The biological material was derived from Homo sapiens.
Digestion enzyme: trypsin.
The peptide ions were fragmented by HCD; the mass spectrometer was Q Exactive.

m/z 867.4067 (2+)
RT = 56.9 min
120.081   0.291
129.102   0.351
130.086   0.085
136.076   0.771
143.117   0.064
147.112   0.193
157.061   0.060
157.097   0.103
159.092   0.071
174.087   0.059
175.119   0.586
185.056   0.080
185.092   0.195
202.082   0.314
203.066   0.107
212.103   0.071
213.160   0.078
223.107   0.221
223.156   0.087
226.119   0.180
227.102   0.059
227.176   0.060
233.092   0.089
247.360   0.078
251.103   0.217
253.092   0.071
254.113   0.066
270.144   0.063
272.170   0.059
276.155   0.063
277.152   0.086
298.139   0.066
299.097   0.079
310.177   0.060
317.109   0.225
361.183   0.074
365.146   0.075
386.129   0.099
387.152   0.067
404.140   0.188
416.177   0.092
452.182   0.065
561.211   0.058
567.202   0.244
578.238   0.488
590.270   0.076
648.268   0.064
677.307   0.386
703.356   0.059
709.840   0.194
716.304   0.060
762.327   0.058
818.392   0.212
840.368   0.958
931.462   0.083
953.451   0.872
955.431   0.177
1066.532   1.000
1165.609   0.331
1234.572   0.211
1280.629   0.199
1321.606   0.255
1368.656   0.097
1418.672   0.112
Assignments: y1 +K 147.112 | y2 +E 276.155 | y5 +NAE 590.270 | y6 +L 703.356 | y7 +D 818.392 | y8 +L 931.462 | y11 +SDT 1234.572 | y12 +S 1321.606 | y13 +P 1418.672 | y13++ 709.840 | b2 +DS 203.066 | y1-H2O 129.102 | y1-NH3 130.086 | b2-H2O 185.056 | b3-H2O 298.139
Best match: DSLPSSDTLDLNAEEK (good)
Theoretical neutral mass: 1732.8003 Da | Protein match: [F-actin]-monooxygenase MICAL3 (MICAL3, Q7RTP6) | Protein's organism: Homo sapiens | Order not shown by the fragments: D1-S2, S6-T8, N12-E14
Likely co-fragmented peptide: YSNSDVIIYVGC(+57.02)GER/2 at m/z 866.40, with y1 175.119 | b2 251.103 | y3 361.183 | b3 365.146 | b5 567.202 | y5 578.238 | y7 840.368 | y8 953.451 | y9 1066.532 | y11 1280.629